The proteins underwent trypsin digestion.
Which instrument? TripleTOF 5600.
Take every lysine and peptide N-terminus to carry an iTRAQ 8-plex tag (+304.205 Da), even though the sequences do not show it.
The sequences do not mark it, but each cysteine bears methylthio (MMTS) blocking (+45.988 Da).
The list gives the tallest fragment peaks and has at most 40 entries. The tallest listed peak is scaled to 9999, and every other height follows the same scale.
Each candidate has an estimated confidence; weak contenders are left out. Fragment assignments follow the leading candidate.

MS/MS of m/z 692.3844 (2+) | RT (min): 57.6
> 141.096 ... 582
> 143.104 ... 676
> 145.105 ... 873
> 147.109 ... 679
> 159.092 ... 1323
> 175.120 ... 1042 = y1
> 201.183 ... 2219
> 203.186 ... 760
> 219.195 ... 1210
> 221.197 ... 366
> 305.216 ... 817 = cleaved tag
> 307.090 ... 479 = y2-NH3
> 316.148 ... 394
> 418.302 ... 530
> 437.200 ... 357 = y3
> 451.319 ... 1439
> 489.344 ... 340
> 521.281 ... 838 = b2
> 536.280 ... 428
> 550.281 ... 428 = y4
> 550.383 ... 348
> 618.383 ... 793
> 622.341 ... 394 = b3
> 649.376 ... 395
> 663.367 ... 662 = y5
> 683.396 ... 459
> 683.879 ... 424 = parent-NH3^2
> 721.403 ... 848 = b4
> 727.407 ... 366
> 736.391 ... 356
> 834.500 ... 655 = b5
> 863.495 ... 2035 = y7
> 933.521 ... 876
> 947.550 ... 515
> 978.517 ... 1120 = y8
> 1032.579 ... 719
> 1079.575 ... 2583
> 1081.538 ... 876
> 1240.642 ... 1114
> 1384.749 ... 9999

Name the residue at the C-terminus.
Arginine, symbol R.

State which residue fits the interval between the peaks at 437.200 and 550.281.
They sit 113.081 apart, and that matches leucine or isoleucine (L/I) (residue mass 113.084).

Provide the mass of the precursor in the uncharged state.
With 1.00728 as the proton mass, (m/z − 1.00728) × 2 = 1382.754 Da.

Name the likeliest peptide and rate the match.
TDTVLILCR - 99%

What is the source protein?
Calcyclin-binding protein (CACYBP, Q9HB71), residues 147 to 155.

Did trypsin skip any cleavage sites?
Count: 0.

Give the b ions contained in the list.
b2, b3, b4 and b5.

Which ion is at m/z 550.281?
Ion: y4. m/z: 550.281. Corresponds to the last 4 residues (ILCR), charge 1+.